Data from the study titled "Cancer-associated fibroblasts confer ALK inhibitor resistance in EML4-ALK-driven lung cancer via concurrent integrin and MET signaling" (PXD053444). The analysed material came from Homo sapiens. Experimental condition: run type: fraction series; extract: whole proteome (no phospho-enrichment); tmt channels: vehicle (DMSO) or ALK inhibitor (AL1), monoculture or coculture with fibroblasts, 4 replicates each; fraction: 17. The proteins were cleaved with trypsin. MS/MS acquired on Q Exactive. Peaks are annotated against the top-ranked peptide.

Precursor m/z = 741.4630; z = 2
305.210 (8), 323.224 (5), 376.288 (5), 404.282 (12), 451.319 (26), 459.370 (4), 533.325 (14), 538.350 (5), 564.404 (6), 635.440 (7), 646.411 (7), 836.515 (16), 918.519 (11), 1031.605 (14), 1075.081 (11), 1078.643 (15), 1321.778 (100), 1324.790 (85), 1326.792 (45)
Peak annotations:
| m/z | ion |
|---|---|
| 451.319 | y1+ +K(tmtpro) |
| 564.404 | y2+ +I |
| 635.440 | y3+ +A |
| 836.515 | y5+ +SN |
| 1078.643 | y7+ +EI |
| 404.282 | b1+ +(tmtpro)-V |
| 533.325 | b2+ +E |
| 646.411 | b3+ +I |
| 918.519 | b6+ +SNA |
| 1031.605 | b7+ +I |
| 376.288 | a1+ |
Ranked matches:
1. (tmtpro)-VEISNAIK(tmtpro), near certain
Modifications: a TMTpro tag on the N-terminus and a TMTpro tag on K8 | Chemical formula: C54[13C]14H118N12[15N]4O19 | Calculated mass: 1480.9110 Da | Explained intensity: 34% | Bonds covered: 6 of 7 | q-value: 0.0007 | Taxon: Homo sapiens